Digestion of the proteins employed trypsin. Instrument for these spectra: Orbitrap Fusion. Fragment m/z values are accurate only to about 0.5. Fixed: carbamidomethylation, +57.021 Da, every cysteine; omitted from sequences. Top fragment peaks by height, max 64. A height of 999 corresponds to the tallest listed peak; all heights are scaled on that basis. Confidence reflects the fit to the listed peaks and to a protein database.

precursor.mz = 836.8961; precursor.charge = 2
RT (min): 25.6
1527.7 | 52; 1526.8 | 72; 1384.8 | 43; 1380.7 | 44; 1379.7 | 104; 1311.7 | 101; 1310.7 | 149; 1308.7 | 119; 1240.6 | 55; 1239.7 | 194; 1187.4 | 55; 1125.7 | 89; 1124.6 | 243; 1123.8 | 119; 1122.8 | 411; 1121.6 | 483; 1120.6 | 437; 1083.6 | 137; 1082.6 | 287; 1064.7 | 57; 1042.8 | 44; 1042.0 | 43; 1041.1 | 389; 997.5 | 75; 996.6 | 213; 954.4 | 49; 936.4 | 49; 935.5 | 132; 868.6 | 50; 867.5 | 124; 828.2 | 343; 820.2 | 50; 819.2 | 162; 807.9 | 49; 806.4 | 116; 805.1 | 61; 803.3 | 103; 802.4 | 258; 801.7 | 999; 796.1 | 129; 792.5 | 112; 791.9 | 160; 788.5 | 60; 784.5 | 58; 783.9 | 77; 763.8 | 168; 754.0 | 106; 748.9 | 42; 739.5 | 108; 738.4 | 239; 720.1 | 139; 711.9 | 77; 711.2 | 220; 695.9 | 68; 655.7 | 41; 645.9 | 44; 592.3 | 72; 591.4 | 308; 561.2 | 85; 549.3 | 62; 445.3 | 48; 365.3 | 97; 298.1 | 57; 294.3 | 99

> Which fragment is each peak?
y2 at 294.3 | y3 at 365.3 | y5 at 591.4 | y6 at 738.4 | y7 at 867.5 | y8 at 996.6 | y9 at 1124.6 | y10 at 1239.7 | y11 at 1310.7 | y12^2 at 720.1 | b5 at 549.3 | b7 at 806.4 | b8 at 935.5 | b9 at 1082.6 | b11 at 1308.7 | b12 at 1379.7 | b13 at 1526.8 | b7-H2O at 788.5 | b9-H2O at 1064.7 | b13^2 or y13^2 at 763.8 | p-H2O^2 at 828.2 | y5 M+1 at 592.3 | y6 M+1 at 739.5 | y7 M+1 at 868.6 | b8 M+1 at 936.4 | y8 M+1 at 997.5 | b9 M+1 at 1083.6 | y9 M+1 at 1125.7 | y10 M+1 at 1240.6 | y11 M+1 at 1311.7 | b12 M+1 at 1380.7 | b13 M+1 at 1527.7

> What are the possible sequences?
FSQADKEEFPEAFK (0.99)

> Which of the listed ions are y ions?
y2, y3, y5, y6, y7, y8, y9, y10, y11 and y12.

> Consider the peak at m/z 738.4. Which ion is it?
Peak m/z 738.4 -> y6: the last 6 residues (FPEAFK), charge 1+.

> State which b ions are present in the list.
b5, b7, b8, b9, b11, b12 and b13.

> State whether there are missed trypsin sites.
1; cleavage was missed after K6.